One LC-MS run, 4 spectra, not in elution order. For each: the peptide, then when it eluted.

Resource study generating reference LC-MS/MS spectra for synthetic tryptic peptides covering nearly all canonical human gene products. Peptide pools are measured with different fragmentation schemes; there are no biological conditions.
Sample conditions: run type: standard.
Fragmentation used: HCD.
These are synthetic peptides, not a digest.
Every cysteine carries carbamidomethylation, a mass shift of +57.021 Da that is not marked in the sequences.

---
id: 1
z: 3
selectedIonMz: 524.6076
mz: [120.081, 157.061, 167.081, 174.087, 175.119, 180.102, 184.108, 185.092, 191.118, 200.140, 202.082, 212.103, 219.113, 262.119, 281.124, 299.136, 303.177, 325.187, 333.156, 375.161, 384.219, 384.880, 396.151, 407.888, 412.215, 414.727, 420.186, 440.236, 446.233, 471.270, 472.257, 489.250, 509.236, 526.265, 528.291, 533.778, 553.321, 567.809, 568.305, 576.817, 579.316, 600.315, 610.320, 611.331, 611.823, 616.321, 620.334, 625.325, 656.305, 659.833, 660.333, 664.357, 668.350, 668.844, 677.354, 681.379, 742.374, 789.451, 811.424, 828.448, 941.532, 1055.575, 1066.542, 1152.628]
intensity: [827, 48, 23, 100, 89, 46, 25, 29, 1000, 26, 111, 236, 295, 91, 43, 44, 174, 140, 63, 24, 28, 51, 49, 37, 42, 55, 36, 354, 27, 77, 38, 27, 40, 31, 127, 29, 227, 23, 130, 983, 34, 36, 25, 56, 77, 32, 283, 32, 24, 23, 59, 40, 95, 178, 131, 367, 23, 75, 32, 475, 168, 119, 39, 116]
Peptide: AFNSPNLFQIHQR - 0.99
Assignments: 120.081 -> imm F; 167.081 -> int SP-H2O; 174.087 -> int NS-CO; 175.119 -> y1; 184.108 -> int PN-CO; 185.092 -> int SP; 191.118 -> a2; 202.082 -> int NS; 212.103 -> int PN; 219.113 -> b2; 262.119 -> int FN; 281.124 -> int NSP-H2O; 299.136 -> int NSP; 303.177 -> y2; 325.187 -> int PNL; 333.156 -> b3; 414.727 -> y6++; 420.186 -> b4; 440.236 -> y3; 471.270 -> y7++; 472.257 -> int PNLF; 528.291 -> y8++; 553.321 -> y4; 568.305 -> y9-NH3++; 576.817 -> y9++; 600.315 -> int PNLFQ; 611.331 -> y10-H2O++; 611.823 -> y10-NH3++; 620.334 -> y10++; 664.357 -> y5-NH3; 668.350 -> y11-H2O++; 668.844 -> y11-NH3++; 677.354 -> y11++; 681.379 -> y5; 742.374 -> y12-NH3++; 811.424 -> y6-NH3; 828.448 -> y6; 941.532 -> y7; 1055.575 -> y8; 1152.628 -> y9
Elution time: 36.9 minutes

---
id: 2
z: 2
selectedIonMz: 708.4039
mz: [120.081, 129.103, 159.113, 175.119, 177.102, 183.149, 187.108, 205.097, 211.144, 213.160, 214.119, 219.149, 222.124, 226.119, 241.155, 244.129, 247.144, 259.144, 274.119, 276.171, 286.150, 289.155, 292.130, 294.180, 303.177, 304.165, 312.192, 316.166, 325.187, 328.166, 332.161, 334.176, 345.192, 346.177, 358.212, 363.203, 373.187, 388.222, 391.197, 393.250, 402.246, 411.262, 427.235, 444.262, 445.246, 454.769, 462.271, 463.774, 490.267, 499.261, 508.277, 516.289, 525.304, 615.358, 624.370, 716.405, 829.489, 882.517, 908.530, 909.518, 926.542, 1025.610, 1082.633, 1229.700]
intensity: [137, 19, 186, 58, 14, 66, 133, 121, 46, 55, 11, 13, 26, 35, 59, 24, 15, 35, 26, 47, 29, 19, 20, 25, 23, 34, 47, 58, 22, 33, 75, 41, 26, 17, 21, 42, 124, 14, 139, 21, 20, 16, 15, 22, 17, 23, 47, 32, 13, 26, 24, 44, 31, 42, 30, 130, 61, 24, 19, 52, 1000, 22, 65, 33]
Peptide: SVFGVPLTVNVQR - 0.99
Assignments: 120.081 -> imm F; 159.113 -> a2; 175.119 -> y1; 177.102 -> int FG-CO; 183.149 -> int PL-CO; 187.108 -> b2; 205.097 -> int FG; 211.144 -> int PL; 214.119 -> int VN; 219.149 -> int VF-CO; 247.144 -> int VF; 286.150 -> y2-NH3; 294.180 -> int PLT-H2O; 303.177 -> y2; 304.165 -> int VFG; 312.192 -> int PLT; 316.166 -> b3-H2O; 334.176 -> b3; 363.203 -> a4; 373.187 -> b4-H2O; 391.197 -> b4; 402.246 -> y3; 411.262 -> int VPLT; 454.769 -> y8-H2O++; 462.271 -> a5; 463.774 -> y8++; 490.267 -> b5; 499.261 -> y4-NH3; 516.289 -> y4; 525.304 -> int PLTVN; 615.358 -> y5; 624.370 -> int PLTVNV; 716.405 -> y6; 829.489 -> y7; 908.530 -> y8-H2O; 909.518 -> y8-NH3; 926.542 -> y8; 1025.610 -> y9; 1082.633 -> y10; 1229.700 -> y11
Elution time: 45.9 minutes

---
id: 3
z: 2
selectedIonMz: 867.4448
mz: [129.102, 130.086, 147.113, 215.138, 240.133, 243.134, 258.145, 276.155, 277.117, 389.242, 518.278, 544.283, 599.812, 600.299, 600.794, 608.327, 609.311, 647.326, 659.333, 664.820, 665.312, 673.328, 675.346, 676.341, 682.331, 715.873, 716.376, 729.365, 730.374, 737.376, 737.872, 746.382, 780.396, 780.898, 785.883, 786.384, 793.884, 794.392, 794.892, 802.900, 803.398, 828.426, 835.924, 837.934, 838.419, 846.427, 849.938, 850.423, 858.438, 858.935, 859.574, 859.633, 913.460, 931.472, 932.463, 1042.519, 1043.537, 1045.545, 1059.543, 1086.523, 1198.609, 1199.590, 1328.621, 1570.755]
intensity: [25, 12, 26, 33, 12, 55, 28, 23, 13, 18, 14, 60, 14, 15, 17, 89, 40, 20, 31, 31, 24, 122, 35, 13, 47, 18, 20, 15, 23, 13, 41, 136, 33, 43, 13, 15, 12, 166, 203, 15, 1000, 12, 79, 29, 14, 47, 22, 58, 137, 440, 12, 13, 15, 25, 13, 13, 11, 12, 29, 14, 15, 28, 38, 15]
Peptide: LEFERQQREELEK - 0.99
Assignments: 129.102 -> y1-H2O; 130.086 -> y1-NH3; 147.113 -> y1; 215.138 -> a2; 243.134 -> b2; 258.145 -> y2-H2O; 276.155 -> y2; 277.117 -> int EF; 389.242 -> y3; 518.278 -> y4; 544.283 -> b8++; 599.812 -> b9-H2O++; 600.299 -> b9-NH3++; 608.327 -> y9++; 647.326 -> y5; 664.820 -> b10-NH3++; 673.328 -> b10++; 675.346 -> b5; 737.376 -> y11-H2O++; 737.872 -> y11-NH3++; 746.382 -> y11++; 785.883 -> b12-NH3++; 786.384 -> b6-NH3; 794.392 -> b12++; 794.892 -> b12++ iso1; 803.398 -> b6; 858.438 -> precursor-H2O++; 858.935 -> precursor-NH3++; 913.460 -> b7-H2O; 931.472 -> b7; 1042.519 -> y8-NH3; 1059.543 -> y8; 1198.609 -> b9-H2O; 1199.590 -> b9-NH3; 1328.621 -> b10-NH3; 1570.755 -> b12-NH3
Elution time: 22.6 minutes

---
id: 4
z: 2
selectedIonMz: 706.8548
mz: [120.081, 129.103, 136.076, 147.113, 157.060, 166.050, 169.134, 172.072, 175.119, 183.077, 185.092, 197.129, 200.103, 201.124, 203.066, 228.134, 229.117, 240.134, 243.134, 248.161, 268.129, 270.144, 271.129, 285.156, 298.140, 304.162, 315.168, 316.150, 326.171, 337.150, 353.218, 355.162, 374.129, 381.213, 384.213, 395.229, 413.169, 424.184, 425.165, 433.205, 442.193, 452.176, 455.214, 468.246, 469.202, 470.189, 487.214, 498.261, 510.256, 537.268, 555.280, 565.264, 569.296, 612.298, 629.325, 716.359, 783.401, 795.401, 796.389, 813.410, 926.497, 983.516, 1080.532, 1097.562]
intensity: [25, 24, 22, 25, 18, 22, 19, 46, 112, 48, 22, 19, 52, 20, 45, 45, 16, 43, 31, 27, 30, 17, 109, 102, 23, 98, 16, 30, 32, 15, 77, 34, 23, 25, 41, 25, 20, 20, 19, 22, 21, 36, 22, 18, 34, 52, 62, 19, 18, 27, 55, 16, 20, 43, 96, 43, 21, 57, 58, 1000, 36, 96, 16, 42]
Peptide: SDLNGLPSPVEER - 0.99
Assignments: 169.134 -> int PV-CO; 172.072 -> int NG; 175.119 -> y1; 185.092 -> int PS; 197.129 -> int PV; 201.124 -> int DL-CO; 203.066 -> b2; 228.134 -> int LN; 229.117 -> int DL; 285.156 -> int LNG; 298.140 -> b3-H2O; 304.162 -> y2; 316.150 -> b3; 326.171 -> int PVE; 381.213 -> int PSPV; 395.229 -> int LPSP; 413.169 -> b4-NH3; 433.205 -> y3; 455.214 -> int PVEE; 469.202 -> b5-H2O; 470.189 -> b5-NH3; 487.214 -> b5; 510.256 -> int PSPVE; 612.298 -> y5-NH3; 629.325 -> y5; 716.359 -> y6; 795.401 -> y7-H2O; 796.389 -> y7-NH3; 813.410 -> y7; 926.497 -> y8; 983.516 -> y9; 1080.532 -> y10-NH3; 1097.562 -> y10
Elution time: 33.6 minutes